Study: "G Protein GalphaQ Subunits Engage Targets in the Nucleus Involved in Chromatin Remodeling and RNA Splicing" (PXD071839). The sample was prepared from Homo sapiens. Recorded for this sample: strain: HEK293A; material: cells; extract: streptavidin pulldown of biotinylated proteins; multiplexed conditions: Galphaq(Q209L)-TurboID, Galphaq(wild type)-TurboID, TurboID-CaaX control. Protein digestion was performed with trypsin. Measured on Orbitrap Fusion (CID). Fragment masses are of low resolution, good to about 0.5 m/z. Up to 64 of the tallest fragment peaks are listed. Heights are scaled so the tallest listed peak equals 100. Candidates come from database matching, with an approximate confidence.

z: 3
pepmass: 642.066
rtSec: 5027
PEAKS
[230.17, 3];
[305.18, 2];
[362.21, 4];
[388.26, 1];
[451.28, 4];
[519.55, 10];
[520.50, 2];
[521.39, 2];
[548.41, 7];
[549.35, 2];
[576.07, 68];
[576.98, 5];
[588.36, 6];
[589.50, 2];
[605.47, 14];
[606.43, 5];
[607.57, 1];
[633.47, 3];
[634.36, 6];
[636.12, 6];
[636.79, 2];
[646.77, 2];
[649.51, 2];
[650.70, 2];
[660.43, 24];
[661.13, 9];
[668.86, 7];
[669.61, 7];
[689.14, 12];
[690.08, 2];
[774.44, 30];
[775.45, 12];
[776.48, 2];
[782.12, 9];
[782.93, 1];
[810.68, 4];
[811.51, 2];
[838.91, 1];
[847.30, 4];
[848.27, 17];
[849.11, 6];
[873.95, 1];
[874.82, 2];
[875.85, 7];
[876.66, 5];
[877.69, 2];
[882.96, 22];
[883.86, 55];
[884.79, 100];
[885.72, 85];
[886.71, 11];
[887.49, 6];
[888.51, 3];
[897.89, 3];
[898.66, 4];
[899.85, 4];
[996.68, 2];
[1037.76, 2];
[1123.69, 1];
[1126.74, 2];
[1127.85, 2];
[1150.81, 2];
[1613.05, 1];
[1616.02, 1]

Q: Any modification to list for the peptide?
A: Yes, list a TMTpro tag on the N-terminus, a TMTpro tag on K7 and a TMTpro tag on K10.

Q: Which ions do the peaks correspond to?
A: 451.28 y_1 | 548.41 y_2 | 605.47 y_3 | 1037.76 y_4 | 519.55 y_4++ | 1150.81 y_5 | 576.07 y_5++ | 633.47 y_6++ | 668.86 y_7++ | 782.12 y_9++ | 362.21 b_1 | 230.17 b_2++ | 774.44 b_5 | 660.43 b_7++ | 689.14 b_8++ | 636.12 precursor-H2O+++ | 549.35 y_2 iso1 | 606.43 y_3 iso1 | 775.45 b_5 iso1

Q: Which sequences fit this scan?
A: [TMTpro]-GPEADIK[TMTpro]GPK[TMTpro], 0.99

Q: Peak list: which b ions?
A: b1, b2, b5, b7 and b8.

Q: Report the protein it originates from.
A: Neuroblast differentiation-associated protein AHNAK (AHNAK, Q09666), residues 4752 to 4761.

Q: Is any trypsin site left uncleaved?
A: Number missed: 1, directly after K7.

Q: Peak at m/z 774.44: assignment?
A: Peak m/z 774.44 -> b_5: the first 5 residues (GPEAD), charge 1+.